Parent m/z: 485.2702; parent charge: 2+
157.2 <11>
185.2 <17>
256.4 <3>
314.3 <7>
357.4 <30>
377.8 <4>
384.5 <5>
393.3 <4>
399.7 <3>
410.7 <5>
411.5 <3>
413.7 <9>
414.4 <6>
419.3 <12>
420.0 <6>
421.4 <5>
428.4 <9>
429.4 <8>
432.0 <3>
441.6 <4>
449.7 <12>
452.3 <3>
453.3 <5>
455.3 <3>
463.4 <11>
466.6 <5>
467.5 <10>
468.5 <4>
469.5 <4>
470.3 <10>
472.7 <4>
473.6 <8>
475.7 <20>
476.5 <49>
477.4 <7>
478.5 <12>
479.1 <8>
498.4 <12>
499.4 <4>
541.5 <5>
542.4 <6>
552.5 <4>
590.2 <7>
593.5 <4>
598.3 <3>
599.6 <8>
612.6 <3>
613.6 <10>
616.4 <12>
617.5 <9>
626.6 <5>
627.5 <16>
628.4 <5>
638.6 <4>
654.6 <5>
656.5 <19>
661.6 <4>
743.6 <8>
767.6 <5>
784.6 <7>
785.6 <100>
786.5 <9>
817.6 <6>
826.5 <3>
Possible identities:
1. ALEDLAGFK(+6): 50%
2. AIEDLAGFK(+6): 50%
The sequence fits with Ile and with Leu.
Precursor neutral mass: 968.526 Da
Explained peaks for the first candidate: 157.2 is a(2), 185.2 is b(2), 314.3 is b(3), 357.4 is y(3), 428.4 is y(4), 449.7 is y(8)^2, 476.5 is p-H2O^2, 541.5 is y(5), 542.4 is b(5), 613.6 is b(6), 656.5 is y(6), 767.6 is y(7)-H2O, 785.6 is y(7), 786.5 is y(7)+i, 817.6 is b(8)

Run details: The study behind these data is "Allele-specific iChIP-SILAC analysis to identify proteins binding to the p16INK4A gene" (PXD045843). Species of origin: Homo sapiens. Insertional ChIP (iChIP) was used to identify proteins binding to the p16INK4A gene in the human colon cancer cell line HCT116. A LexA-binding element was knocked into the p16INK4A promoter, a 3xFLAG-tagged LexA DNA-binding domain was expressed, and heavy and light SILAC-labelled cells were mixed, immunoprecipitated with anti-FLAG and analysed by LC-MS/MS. Conditions of this sample: strain: HCT116; material: cells; treatment: anti-FLAG immunoprecipitation (iChIP of p16INK4A locus). Digested with trypsin. Precursors were fragmented using CID; instrument: LTQ Orbitrap Velos. Fragments were measured at unit resolution, so match them within 0.5 m/z.